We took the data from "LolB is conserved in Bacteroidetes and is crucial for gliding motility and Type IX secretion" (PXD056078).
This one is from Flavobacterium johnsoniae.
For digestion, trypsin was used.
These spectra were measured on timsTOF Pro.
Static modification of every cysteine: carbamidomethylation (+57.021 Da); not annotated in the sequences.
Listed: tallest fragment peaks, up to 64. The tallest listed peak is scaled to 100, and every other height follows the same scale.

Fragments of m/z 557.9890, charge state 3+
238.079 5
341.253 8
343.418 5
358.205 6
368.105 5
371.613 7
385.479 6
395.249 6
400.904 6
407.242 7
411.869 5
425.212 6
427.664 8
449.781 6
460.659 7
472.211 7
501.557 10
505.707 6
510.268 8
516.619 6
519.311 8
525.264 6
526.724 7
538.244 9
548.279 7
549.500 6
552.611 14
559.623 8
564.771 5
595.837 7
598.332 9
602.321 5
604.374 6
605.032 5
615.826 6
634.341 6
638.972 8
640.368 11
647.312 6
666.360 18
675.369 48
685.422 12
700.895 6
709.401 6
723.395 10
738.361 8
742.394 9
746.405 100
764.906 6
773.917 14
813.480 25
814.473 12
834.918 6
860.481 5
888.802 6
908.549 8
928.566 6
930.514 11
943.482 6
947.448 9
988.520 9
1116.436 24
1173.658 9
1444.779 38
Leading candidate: VKLTLEEIAN[+0.9840]GVEKK (confidence 80%)
Precursor neutral mass: 1670.945 Da
Annotation: 675.369 y6, 746.405 y7, 988.520 y9, 615.826 y11²⁺, 666.360 y12²⁺, 1444.779 y13, 341.253 b3, 813.480 b7, 407.242 b7²⁺, 908.549 b8-H2O